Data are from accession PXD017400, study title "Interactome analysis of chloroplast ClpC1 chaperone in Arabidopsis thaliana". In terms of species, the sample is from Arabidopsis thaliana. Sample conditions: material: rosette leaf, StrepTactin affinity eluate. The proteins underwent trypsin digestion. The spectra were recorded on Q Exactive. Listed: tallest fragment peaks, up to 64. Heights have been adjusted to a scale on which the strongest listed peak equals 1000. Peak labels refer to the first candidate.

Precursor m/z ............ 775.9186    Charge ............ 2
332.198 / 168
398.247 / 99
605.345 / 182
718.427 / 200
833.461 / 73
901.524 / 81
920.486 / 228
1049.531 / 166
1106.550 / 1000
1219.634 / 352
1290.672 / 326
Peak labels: 605.345 = y5, 718.427 = y6 +L, 833.461 = y7 +D, 920.486 = y8 +S, 1049.531 = y9 +E, 1106.550 = y10 +G, 1219.634 = y11 +L, 1290.672 = y12 +A, 332.198 = b3 +LFA
Proposed sequence: LFALGESDLPYAVR - almost certain
Mass error: +5.5 ppm
Matched intensity: 94%
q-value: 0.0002
Measured neutral mass: 1549.823 Da